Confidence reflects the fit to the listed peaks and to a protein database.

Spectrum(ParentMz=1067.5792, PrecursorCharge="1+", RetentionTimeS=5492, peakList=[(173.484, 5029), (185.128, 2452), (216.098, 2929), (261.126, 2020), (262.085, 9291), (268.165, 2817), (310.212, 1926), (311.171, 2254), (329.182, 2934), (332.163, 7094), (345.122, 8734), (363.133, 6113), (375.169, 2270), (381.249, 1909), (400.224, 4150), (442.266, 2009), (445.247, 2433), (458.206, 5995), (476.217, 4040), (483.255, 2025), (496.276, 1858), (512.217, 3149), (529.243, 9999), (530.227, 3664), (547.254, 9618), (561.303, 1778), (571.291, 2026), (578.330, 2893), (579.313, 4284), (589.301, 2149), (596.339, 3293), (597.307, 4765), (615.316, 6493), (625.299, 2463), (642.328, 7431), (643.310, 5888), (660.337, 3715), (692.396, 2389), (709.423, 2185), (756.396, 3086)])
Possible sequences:
  ALM(+15.99)NTLLYL 99%
PTMs: oxidation on M3
Formula: C49H82N10O14S
Calculated monoisotopic mass: 1066.5733 Da
Error: -1.3 ppm
Matched intensity: 57%
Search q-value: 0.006
Source protein: Protein O-mannose kinase (POMK, Q9H5K3)
Protein positions: 28-36
Precursor neutral mass: 1066.572 Da
Order not fixed by the main ion series: A1-L2, N4-T5, L7-L9
Identified fragments: 185.128 -> b2, 268.165 -> b3-CH4SO, 311.171 -> NTL-H2O internal, 329.182 -> NTL internal, 332.163 -> b3, 345.122 -> M(+15.99)NT-H2O internal, 363.133 -> M(+15.99)NT internal, 375.169 -> LM(+15.99)N internal, 442.266 -> NTLL internal, 476.217 -> LM(+15.99)NT internal, 483.255 -> b5-CH4SO, 529.243 -> b5-H2O, 530.227 -> b5-NH3, 547.254 -> b5, 596.339 -> b6-CH4SO, 642.328 -> b6-H2O, 643.310 -> b6-NH3, 660.337 -> b6, 709.423 -> b7-CH4SO, 756.396 -> b7-NH3

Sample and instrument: The sample under study is from Homo sapiens. Recorded for this sample: run type: fraction series; strain: SK-N-MC expressing HLA-A*02:01; material: cells; health: Ewing sarcoma; treatment: untreated; extract: HLA class I peptides (bb7.2 immunoprecipitation); fraction: 4. Digestion protocol: none (no protease). Data were collected on Orbitrap Fusion.